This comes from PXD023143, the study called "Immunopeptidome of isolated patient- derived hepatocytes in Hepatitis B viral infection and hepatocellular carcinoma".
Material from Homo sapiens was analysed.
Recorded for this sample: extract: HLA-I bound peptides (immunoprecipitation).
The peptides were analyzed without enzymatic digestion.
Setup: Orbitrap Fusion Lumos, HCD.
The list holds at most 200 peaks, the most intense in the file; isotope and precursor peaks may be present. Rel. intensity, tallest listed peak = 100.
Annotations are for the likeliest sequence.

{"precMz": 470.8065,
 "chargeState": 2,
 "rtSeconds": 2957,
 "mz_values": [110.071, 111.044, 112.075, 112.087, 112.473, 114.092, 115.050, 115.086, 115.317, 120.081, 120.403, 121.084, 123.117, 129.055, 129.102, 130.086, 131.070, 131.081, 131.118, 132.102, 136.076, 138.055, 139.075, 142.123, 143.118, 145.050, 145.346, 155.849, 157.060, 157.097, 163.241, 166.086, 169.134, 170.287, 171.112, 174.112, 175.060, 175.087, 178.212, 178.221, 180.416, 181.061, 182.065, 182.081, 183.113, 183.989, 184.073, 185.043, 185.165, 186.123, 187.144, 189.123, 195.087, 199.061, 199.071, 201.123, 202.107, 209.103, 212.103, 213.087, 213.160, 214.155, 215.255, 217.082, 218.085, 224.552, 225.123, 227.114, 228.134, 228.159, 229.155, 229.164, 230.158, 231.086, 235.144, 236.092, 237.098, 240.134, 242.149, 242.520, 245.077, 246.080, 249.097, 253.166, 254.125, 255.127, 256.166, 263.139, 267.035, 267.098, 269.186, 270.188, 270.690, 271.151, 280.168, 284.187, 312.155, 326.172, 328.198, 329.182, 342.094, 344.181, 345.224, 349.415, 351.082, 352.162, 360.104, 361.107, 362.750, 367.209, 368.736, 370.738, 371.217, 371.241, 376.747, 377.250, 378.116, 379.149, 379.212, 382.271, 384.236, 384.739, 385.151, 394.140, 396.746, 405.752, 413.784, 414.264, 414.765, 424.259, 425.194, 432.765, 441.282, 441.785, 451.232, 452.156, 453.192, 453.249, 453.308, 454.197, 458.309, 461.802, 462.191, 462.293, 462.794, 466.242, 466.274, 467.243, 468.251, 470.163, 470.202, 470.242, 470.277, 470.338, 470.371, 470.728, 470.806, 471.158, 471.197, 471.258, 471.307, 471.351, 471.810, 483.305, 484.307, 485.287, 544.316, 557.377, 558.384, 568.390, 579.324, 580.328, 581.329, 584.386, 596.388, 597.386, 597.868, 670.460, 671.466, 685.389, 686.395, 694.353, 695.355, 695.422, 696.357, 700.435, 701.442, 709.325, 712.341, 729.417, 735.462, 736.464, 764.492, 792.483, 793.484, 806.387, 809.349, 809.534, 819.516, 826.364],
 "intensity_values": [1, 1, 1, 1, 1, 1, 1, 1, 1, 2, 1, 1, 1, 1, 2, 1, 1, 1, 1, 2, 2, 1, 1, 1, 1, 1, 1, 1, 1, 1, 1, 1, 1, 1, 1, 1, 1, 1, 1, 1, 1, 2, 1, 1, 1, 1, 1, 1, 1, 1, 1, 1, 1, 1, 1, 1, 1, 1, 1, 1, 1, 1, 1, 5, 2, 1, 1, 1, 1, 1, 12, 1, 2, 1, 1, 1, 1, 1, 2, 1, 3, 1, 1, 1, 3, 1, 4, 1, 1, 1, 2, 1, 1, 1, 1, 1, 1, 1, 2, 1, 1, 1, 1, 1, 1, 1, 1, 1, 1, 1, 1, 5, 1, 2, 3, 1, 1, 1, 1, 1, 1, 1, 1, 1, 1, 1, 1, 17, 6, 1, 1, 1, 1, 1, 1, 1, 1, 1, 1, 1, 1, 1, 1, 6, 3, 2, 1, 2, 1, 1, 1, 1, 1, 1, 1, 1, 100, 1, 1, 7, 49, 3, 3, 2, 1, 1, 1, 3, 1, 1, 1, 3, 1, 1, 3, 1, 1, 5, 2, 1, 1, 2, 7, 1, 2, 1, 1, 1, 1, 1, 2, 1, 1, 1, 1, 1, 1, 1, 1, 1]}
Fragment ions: {"132.102": "y1 +L", "189.123": "y2 +G", "345.224": "y3 +R", "458.309": "y4 +I", "557.377": "y5 +V", "670.460": "y6 +I", "413.784": "y7(2+) +R", "271.151": "b2 +NR", "384.236": "b3 +I", "483.305": "b4 +V", "596.388": "b5 +I", "376.747": "b6(2+) +R", "114.092": "y1-H2O", "171.112": "y2-H2O", "328.198": "y3-NH3", "441.282": "y4-NH3", "809.534": "y7-NH3", "254.125": "b2-NH3", "367.209": "b3-NH3", "466.274": "b4-NH3", "735.462": "b6-NH3", "792.483": "b7-NH3", "396.746": "b7-NH3(2+)", "568.390": "a5", "461.802": "parent-H2O(2+)", "462.293": "parent-NH3(2+)", "470.806": "parent(2+)", "112.087": "immonium R-NH3", "255.127": "b2-NH3 isotope", "377.250": "b6(2+) isotope", "462.794": "parent-NH3(2+) isotope", "484.307": "b4 isotope", "558.384": "y5 isotope", "597.386": "b5 isotope", "671.466": "y6 isotope", "736.464": "b6-NH3 isotope", "793.484": "b7-NH3 isotope"}
Sequences that fit:
  NRIVIRGL (high)
Elemental formula: C41H77N15O10
Precursor mass error: +0.7 ppm
Explained intensity: 40%
Backbone bonds with an ion: 7 of 7
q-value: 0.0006
Taxon: Homo sapiens
Residues the ladder does not order: none